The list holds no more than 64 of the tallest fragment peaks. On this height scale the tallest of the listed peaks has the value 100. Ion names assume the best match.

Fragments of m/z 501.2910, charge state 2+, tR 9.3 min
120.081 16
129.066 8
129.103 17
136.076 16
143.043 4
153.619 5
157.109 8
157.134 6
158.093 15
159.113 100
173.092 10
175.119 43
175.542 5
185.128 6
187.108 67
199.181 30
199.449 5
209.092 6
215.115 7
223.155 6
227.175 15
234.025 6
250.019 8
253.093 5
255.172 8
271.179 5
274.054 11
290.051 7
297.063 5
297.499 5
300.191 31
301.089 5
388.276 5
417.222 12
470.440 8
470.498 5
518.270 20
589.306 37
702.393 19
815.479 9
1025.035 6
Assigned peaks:
175.119	y1 +R
417.222	y5
518.270	y6 +T
589.306	y7 +A
702.393	y8 +L
815.479	y9 +I
187.108	b2 +SV
300.191	b3 +I
157.109	y1-18
158.093	y1-17
215.115	y2-17
159.113	a2
129.066	GA internal
157.134	LA-28 internal
173.092	AT internal
185.128	LA internal
199.181	IL-28 internal
227.175	IL internal
Best hit: SVILATGGAGR
Estimated confidence: 0.99
Competing matches: nothing close
Mods: none | Calculated monoisotopic mass: 1000.5665 Da | Precursor mass error: +0.9 ppm | Explained intensity: 72% | Bond coverage: 6 of 10 | Neutral mass: 1000.567 Da

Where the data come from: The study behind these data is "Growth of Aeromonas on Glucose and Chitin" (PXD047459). Species listed for the study: Aeromonas bestiarum and Aeromonas rivuli. Two Aeromonas strains found in drinking water distribution systems were grown in biological triplicate shake flasks on M9 minimal medium with either glucose or amorphous chitin as the sole carbon (and, for chitin, nitrogen) source. Cell pellets and culture supernatants (secretome) were harvested at the growth plateau and analysed by label-free quantitative shotgun proteomics. The aim was to find the enzymes, transporters and pathways used to degrade and use chitin. Conditions of this sample: strain: DSM 13956; material: culture supernatant (secretome); medium: M9 minimal medium with amorphous chitin 0.5 g/L. The proteins underwent trypsin digestion. These are HCD spectra acquired on Q Exactive HF.